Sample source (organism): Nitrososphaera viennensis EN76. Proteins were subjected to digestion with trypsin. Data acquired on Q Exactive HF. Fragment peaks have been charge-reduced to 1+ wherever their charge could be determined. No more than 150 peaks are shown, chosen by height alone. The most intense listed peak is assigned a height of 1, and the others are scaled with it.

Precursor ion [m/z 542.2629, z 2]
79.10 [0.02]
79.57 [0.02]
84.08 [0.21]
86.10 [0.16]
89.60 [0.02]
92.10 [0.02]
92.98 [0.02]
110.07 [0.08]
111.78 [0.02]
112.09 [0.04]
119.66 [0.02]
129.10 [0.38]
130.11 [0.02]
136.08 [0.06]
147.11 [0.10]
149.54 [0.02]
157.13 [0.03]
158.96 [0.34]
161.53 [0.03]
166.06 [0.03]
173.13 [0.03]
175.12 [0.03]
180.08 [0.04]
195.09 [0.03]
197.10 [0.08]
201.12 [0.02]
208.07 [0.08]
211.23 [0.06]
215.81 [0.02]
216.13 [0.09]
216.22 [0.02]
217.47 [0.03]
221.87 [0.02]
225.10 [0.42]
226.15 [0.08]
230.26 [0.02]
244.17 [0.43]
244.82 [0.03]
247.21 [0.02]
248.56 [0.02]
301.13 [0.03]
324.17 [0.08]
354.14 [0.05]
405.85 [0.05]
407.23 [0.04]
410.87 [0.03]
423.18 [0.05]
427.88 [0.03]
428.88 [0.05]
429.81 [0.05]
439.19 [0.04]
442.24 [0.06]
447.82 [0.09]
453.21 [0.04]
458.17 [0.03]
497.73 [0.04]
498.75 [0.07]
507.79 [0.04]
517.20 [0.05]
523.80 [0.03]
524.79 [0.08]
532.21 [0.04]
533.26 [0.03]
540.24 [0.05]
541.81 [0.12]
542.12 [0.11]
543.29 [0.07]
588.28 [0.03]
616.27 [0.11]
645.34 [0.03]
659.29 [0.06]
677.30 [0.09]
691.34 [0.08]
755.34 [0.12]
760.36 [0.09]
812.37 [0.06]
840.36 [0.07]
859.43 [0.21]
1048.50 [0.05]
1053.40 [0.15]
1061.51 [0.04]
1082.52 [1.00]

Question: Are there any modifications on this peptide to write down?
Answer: No reportable modification.

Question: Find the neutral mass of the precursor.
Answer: A neutral mass of 1082.511 Da follows from (m/z − 1.00728) × 2.

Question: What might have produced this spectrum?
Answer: SHVDTHYPK
P(correct): 0.99

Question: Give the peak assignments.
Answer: imm(K-NH3) at 84.08 | imm(H) at 110.07 | y1-H2O+ at 129.10 | y1-H2O+ isotope at 130.11 | imm(Y) at 136.08 | y1+ at 147.11 | a2+ at 197.10 | b2+ at 225.10 | y2-H2O+ at 226.15 | y2+ at 244.17 | b3+ at 324.17 | internal DTH at 354.14 | y3+ at 407.23 | b4+ at 439.19 | internal HVDT at 453.21 | y8++ at 498.75 | internal DTHY at 517.20 | prec-H2O++ at 533.26 | b5+ at 540.24 | y5+ at 645.34 | b6-H2O+ at 659.29 | b6+ at 677.30 | y6+ at 760.36 | a7+ at 812.37 | b7+ at 840.36 | y7+ at 859.43

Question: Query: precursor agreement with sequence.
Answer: The mass error is -3.0 ppm, as the calculated m/z is 542.2645.

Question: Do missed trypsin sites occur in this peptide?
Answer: Zero missed sites.